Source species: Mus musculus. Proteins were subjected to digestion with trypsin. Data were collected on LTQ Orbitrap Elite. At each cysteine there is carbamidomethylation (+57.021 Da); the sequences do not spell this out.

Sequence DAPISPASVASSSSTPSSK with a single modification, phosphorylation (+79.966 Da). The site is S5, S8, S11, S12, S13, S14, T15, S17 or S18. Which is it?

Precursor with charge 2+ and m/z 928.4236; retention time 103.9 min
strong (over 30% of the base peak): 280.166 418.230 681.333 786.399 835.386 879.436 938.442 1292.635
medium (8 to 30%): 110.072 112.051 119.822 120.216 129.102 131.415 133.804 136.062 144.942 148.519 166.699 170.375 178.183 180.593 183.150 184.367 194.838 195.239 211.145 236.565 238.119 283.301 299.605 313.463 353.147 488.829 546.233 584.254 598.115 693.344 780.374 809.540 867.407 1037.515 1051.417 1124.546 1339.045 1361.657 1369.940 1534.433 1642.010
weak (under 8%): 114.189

The modified residue is S5: DAPIS[Phospho]PASVASSSSTPSSK. S5, not S8, is consistent with y12 at 1124.546 and y14 at 1292.635. With the modification on S5 there is a fit to y10 at 938.442, y12 at 1124.546 and y14 at 1292.635; with it on S11 there is not. For y10 at 938.442, y12 at 1124.546 and y14 at 1292.635, S5 gives a match and placement on S12 gives none.

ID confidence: 99%
Identified fragments: 129.102 y1-H2O, 183.150 internal-PI-CO, 211.145 internal-PI, 418.230 y4, 546.233 internal-PIS[Phospho]PA, 681.333 y15-H3PO4++, 693.344 y7, 780.374 y8, 786.399 y17-H3PO4++, 835.386 y17++, 867.407 y9, 879.436 precursor-H3PO4++, 938.442 y10, 1037.515 y11, 1124.546 y12, 1292.635 y14, 1361.657 y15-H3PO4